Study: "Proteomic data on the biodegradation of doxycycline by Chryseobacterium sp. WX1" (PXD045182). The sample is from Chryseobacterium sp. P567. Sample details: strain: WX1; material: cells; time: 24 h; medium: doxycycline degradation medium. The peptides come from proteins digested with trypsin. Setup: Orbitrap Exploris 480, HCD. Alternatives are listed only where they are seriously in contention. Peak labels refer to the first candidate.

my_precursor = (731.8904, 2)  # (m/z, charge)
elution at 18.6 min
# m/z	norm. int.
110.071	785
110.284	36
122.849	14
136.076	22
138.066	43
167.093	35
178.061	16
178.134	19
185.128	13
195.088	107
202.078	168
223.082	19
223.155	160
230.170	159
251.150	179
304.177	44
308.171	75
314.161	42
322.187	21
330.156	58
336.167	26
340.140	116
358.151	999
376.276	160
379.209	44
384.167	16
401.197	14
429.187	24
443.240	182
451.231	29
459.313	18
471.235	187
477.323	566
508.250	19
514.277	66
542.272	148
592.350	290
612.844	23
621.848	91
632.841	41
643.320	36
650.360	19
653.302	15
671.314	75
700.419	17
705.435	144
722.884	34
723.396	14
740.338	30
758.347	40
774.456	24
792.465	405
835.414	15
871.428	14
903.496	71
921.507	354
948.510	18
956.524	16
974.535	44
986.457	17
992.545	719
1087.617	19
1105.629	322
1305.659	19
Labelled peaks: imm H = 110.071, imm Y = 136.076, int GH-CO = 167.093, int LA = 185.128, int GH = 195.088, int HL-CO = 223.155, intact tag = 230.170, int HL = 251.150, int GHL = 308.171, int HLA = 322.187, a3+ = 330.156, b3-H2O+ = 340.140, b3+ = 358.151, y1+ = 376.276, int GHLA = 379.209, a4+ = 443.240, int HLAE = 451.231, y2-H2O+ = 459.313, b4+ = 471.235, y2+ = 477.323, a5+ = 514.277, b5+ = 542.272, y3+ = 592.350, y9-H2O++ = 612.844, y9++ = 621.848, a6+ = 643.320, y10++ = 650.360, b6-H2O+ = 653.302, b6+ = 671.314, y4+ = 705.435, precursor-H2O++ = 722.884, b7-H2O+ = 740.338, b7+ = 758.347, y5-H2O+ = 774.456, y5+ = 792.465, b8+ = 871.428, y6-H2O+ = 903.496, y6+ = 921.507, y7-H2O+ = 974.535, b9+ = 986.457, y7+ = 992.545, y8-H2O+ = 1087.617, y8+ = 1105.629
Peptide call: YGHLAESIDTK[+229.1629]
Match probability: 99%
Modifications: a TMT 6/10/11-plex tag on K11
Formula: C62[13C]4H104N15[15N]O21
Monoisotopic mass: 1461.7666 Da
Mass error: -0.3 ppm
Bonds covered: 10 of 10
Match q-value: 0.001
Protein match: MCE family protein (EU348_13330, A0A411DP20)
Protein positions: 230-240
Residues whose order the peaks leave open: none